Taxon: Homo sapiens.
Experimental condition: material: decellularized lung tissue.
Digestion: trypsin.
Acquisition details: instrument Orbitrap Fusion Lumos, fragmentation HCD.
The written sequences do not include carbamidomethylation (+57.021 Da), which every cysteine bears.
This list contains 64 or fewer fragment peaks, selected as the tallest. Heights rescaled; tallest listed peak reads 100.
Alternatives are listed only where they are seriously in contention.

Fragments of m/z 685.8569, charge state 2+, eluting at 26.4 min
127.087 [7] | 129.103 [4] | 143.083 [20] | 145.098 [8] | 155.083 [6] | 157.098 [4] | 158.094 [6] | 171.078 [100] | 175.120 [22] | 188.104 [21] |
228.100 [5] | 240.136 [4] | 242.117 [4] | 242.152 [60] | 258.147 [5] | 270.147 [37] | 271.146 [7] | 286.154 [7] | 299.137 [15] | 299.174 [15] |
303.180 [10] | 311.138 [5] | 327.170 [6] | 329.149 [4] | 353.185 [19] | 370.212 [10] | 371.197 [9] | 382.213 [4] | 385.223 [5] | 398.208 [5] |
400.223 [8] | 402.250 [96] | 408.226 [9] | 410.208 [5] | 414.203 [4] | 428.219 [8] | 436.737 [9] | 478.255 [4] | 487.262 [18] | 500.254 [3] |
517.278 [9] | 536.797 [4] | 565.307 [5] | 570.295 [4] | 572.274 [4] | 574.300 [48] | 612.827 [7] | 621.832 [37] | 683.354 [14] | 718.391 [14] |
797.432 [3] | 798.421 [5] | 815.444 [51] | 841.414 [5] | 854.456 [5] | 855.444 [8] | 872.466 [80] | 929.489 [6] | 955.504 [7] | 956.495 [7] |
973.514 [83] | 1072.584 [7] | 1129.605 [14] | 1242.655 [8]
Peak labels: 175.120: y1, 303.180: y3, 402.250: y4, 517.278: y5, 574.300: y6, 815.444: y8, 408.226: y8²⁺, 872.466: y9, 436.737: y9²⁺, 973.514: y10, 487.262: y10²⁺, 1072.584: y11, 536.797: y11²⁺, 1129.605: y12, 565.307: y12²⁺, 1242.655: y13, 621.832: y13²⁺, 242.117: b3, 299.137: b4, 398.208: b5, 158.094: y1-NH3, 286.154: y3-NH3, 385.223: y4-NH3, 500.254: y5-NH3, 797.432: y8-H2O, 798.421: y8-NH3, 854.456: y9-H2O, 855.444: y9-NH3, 428.219: y9-NH3²⁺, 955.504: y10-H2O, 956.495: y10-NH3, 478.255: y10-H2O²⁺, 612.827: y13-H2O²⁺, 370.212: a5, 129.103: int. GV-CO, 143.083: int. P[Oxidation]G-CO, 157.098: int. GV, 171.078: int. P[Oxidation]G, 240.136: int. GVT-H2O, 242.152: int. P[Oxidation]K, 258.147: int. GVT, 270.147: int. P[Oxidation]GV, 299.174: int. GP[Oxidation]K, 329.149: int. GDVG, 371.197: int. P[Oxidation]GVT, 400.223: int. TGP[Oxidation]K, 414.203: int. P[Oxidation]KGD, 570.295: int. P[Oxidation]KGDVG
Proposed peptide: GAP[Oxidation]GVTGP[Oxidation]KGDVGAR
Assignment confidence: fair
Observed mass: 1369.699 Da